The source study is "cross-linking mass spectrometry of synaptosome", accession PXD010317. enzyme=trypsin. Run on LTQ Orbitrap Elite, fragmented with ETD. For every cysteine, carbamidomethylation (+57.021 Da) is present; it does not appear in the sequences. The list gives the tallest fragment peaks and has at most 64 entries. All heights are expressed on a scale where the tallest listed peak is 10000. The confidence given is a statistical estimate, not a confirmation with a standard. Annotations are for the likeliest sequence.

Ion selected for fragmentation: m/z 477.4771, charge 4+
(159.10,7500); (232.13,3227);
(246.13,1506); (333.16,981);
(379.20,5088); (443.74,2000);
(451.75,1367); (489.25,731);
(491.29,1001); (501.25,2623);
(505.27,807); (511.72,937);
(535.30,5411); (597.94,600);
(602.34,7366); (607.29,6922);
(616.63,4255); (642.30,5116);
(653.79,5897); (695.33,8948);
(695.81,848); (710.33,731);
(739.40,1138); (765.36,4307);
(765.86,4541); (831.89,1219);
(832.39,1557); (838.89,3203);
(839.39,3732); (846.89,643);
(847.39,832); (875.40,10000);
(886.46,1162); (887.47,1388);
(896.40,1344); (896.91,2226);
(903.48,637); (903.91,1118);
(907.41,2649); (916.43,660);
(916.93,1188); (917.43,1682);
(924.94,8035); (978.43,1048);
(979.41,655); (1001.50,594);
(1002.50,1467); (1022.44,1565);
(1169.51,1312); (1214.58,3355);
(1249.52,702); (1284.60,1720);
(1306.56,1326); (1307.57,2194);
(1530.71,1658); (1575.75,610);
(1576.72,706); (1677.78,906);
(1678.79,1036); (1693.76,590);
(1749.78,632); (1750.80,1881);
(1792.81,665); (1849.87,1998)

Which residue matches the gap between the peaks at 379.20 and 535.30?
A gap of 156.10 fits arginine (R), residue mass 156.10.

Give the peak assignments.
505.27: y5; 159.10: z1 +R; 246.13: z2 +S; 333.16: z3 +S; 489.25: z5 +VG; 602.34: z6 +L; 739.40: z7 +H; 886.46: z8 +F; 443.74: z8++; 501.25: z9++ +D; 607.29: z11++ +DP; 765.36: z13++ +RC; 838.89: z14++ +F; 896.40: z15++ +D; 597.94: z15+++; 232.13: c2 +VD; 379.20: c3 +F; 535.30: c4 +R; 695.33: c5 +C; 907.41: c7 +DP; 1022.44: c8 +D; 511.72: c8++; 1169.51: c9 +F; 1306.56: c10 +H; 653.79: c10++; 710.33: c11++ +L; 1575.75: c13 +VG; 831.89: c14++ +S; 875.40: c15++ +S; 887.47: z8+H; 1002.50: z9+H; 1214.58: z11+H; 1530.71: z13+H; 1677.78: z14+H; 1792.81: z15+H; 765.86: z13++ 13C; 832.39: c14++ 13C; 839.39: z14++ 13C; 896.91: z15++ 13C; 1678.79: z14+H 13C

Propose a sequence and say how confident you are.
VDFRCDPDFHLVGSSR
Conf.: 0.99
Next best: nothing close